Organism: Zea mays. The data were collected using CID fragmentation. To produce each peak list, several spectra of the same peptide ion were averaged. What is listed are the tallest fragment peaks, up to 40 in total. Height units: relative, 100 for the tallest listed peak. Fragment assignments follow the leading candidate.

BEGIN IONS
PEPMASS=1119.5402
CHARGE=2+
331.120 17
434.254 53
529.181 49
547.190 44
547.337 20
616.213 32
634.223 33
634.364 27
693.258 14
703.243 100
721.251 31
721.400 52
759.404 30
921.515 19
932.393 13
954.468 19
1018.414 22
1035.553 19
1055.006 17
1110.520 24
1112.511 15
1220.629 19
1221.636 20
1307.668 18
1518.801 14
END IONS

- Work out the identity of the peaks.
  434.254 is y4 | 547.337 is y5 +L | 634.364 is y6 +S | 721.400 is y7 +S | 921.515 is y9 +SL | 1035.553 is y10 +N | 1220.629 is y12 +GQ | 1307.668 is y13 +S | 759.404 is y15(2+) +PL | 954.468 is y19(2+) | 1055.006 is y22(2+) +GGS | 331.120 is b4 | 547.190 is b6 +SE | 634.223 is b7 +S | 721.251 is b8 +S | 1018.414 is b11 +PLS | 529.181 is b6-H2O | 616.213 is b7-H2O | 703.243 is b8-H2O | 693.258 is a8 | 1110.520 is p-H2O(2+) | 1221.636 is y12 M+1

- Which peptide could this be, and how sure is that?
  [Acetyl]-SGGSSESSPLSGQNSLSSLSISK [0.99]

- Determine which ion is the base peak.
  m/z 703.243: b8-H2O, the first 8 residues (SGGSSESS), charge 1+ after loss of water.

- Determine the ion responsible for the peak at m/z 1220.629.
  You are looking at y12 at m/z 1220.629, which corresponds to the last 12 residues (GQNSLSSLSISK), charge 1+.

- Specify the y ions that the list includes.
  y4, y5, y6, y7, y9, y10, y12, y13, y15, y19 and y22.

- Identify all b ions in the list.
  b4, b6, b7, b8 and b11.